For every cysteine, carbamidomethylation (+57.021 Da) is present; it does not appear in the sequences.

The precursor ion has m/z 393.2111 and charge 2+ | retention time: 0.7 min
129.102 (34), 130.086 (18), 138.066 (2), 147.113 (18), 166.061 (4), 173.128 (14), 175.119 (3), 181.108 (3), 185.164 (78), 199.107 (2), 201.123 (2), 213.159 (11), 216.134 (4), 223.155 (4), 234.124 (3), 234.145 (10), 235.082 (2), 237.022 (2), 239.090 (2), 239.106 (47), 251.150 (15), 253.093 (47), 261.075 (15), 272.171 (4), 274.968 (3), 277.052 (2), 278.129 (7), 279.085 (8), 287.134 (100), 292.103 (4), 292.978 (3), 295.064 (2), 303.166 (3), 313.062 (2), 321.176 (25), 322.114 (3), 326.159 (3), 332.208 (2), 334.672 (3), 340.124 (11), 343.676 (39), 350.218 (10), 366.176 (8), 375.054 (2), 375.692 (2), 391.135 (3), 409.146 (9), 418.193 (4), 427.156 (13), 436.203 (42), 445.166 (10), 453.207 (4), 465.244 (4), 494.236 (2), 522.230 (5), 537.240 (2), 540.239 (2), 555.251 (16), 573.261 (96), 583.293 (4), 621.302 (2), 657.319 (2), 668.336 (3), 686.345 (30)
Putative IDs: {"VLHDSSK": "secure, 99%"}
Modifications: none
Formula: C33H56N10O12
Calculated mass: 784.4079 Da
Error: -0.3 ppm
Bonds covered: 6 of 6
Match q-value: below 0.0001
Source protein: Spliceosome associated factor 3, U4/U6 recycling protein (SART3, Q15020)
Species: Homo sapiens
Order taken from the database: none
Peak labels: y5^2 at 287.134 | y5 at 573.261 | a2 at 185.164 | int. HD at 253.093 | y4 at 436.203 | y6^2 at 343.676 | y1-H2O at 129.102 | y6 at 686.345 | y3 at 321.176 | y1-NH3 at 130.086 | y1 at 147.113 | y5-H2O at 555.251 | int. LH at 251.150 | int. HDSS at 427.156 | int. HDS at 340.124 | b2 at 213.159 | y2 at 234.145 | b3 at 350.218 | int. LHD at 366.176 | y5-H2O^2 at 278.129 | y2-H2O at 216.134 | y4-H2O at 418.193 | int. LHDS at 453.207 | int. LH-CO at 223.155 | b4 at 465.244 | int. HDS-H2O at 322.114 | y6-H2O at 668.336 | y6-H2O^2 at 334.672 | y3-H2O at 303.166 | b3-H2O at 332.208 | b6-H2O at 621.302

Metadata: The sample was taken from Homo sapiens. Sample details: strain: MOLM-14; material: cells; genotype: NRAS G12C; extract: multiplexed kinase inhibitor bead enrichment. The proteins had been digested by trypsin. Acquisition: HCD on Q Exactive HF.